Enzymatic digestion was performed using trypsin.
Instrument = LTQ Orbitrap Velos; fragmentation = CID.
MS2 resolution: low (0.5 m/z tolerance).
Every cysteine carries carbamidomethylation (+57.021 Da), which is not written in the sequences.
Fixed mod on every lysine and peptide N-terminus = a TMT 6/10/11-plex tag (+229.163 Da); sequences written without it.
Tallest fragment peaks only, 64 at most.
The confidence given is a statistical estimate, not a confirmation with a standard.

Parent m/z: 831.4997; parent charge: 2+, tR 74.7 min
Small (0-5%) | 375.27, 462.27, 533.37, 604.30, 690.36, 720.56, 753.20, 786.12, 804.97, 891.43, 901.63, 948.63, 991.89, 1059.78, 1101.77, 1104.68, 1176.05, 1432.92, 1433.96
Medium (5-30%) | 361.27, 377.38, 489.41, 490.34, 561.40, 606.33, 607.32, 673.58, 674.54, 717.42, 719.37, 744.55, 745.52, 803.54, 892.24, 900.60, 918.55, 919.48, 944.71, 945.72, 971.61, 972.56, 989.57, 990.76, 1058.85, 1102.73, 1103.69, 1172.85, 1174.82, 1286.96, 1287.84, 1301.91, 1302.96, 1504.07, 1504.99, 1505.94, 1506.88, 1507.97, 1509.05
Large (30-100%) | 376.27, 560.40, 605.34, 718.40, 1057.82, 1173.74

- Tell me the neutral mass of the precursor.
  1660.985 Da, found by subtracting 1.00728 from the m/z and multiplying the difference by 2.

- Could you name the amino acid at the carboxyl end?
  That is lysine (K).

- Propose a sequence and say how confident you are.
  MEDLLSALAIK, 99%

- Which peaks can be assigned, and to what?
  605.34 = b3, 718.40 = b4, 1057.82 = y8, 376.27 = y1, 1173.74 = b9, 560.40 = y3, 489.41 = y2, 606.33 = b3 isotope, 944.71 = y7, 1102.73 = b8, 673.58 = y4, 1058.85 = y8 isotope, 490.34 = b2, 719.37 = b4 isotope, 744.55 = y5, 918.55 = b6, 989.57 = b7, 1174.82 = b9 isotope, 1103.69 = b8 isotope, 971.61 = b7-H2O, 990.76 = b7 isotope, 1172.85 = y9, 674.54 = y4 isotope, 900.60 = b6-H2O, 561.40 = y3 isotope, 377.38 = y1 isotope, 1301.91 = y10, 745.52 = y5 isotope, 361.27 = b1, 919.48 = b6 isotope, 803.54 = a5, 945.72 = y7 isotope, 1302.96 = y10 isotope, 901.63 = b6-H2O isotope, 462.27 = a2, 690.36 = a4

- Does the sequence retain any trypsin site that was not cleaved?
  The peptide contains none.

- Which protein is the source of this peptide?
  Uncharacterized protein (PECAL_3P24740, A0A8J2WZL2), residues 3505 to 3515 (not unique: other genes encoding it, 1).

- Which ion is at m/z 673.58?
  m/z 673.58, ion y4, the last 4 residues (LAIK), charge 1+.